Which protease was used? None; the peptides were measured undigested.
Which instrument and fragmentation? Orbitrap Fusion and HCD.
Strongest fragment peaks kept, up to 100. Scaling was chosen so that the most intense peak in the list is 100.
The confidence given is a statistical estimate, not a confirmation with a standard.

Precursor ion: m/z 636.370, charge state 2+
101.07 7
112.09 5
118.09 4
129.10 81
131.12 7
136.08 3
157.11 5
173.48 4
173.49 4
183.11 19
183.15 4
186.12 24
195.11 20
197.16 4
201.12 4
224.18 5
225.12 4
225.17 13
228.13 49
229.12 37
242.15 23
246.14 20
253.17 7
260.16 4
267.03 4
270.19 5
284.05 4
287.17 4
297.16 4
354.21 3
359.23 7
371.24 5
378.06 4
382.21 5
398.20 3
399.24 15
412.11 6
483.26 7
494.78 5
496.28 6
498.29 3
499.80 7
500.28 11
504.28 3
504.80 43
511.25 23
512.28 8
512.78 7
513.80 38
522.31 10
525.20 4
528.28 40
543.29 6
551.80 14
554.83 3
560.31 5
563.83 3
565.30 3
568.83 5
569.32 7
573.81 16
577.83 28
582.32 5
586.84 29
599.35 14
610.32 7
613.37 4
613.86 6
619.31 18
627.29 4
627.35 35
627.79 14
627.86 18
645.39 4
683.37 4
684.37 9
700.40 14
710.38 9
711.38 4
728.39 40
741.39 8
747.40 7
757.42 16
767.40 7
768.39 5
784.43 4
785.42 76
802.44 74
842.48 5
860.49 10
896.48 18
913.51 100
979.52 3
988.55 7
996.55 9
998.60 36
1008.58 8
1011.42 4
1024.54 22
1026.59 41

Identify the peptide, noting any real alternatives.
1. RLEEVTGKLQV (confidence 99%)

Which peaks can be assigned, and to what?
b8 = 913.51, b7 = 785.42, y2-H2O = 228.13, b9-H2O 2+ = 504.80, b9 = 1026.59, b6 = 728.39, b4 = 528.28, b9 2+ = 513.80, y2-NH3 = 229.12, a9 = 998.60, b5 = 627.35, b10 2+ = 577.83, GK internal = 186.12, LQ internal = 242.15, b4-NH3 = 511.25, y2 = 246.14, VT-H2O internal = 183.11, prec-NH3 2+ = 627.86, b8-NH3 = 896.48, a7 = 757.42, b3 = 399.24, a6 = 700.40, a5 = 599.35, a4 = 500.28, b6-H2O = 710.38, b9-H2O = 1008.58, b7-H2O = 767.40, b5-NH3 = 610.32, imm(Q) = 101.07, b10-NH3 2+ = 569.32, b2-NH3 = 253.17, y3 = 359.23, b10-H2O 2+ = 568.83, a3 = 371.24, b7-NH3 = 768.39, b3-NH3 = 382.21, imm(R-NH3) = 112.09, b2 = 270.19, y1 = 118.09, TGK internal = 287.17, VT internal = 201.12, y6 = 645.39

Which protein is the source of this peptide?
Pre-mRNA-processing factor 6 (PRPF6, O94906), residues 317 to 327.

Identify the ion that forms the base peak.
The ion b8 accounts for m/z 913.51: the first 8 residues (RLEEVTGK), charge 1+.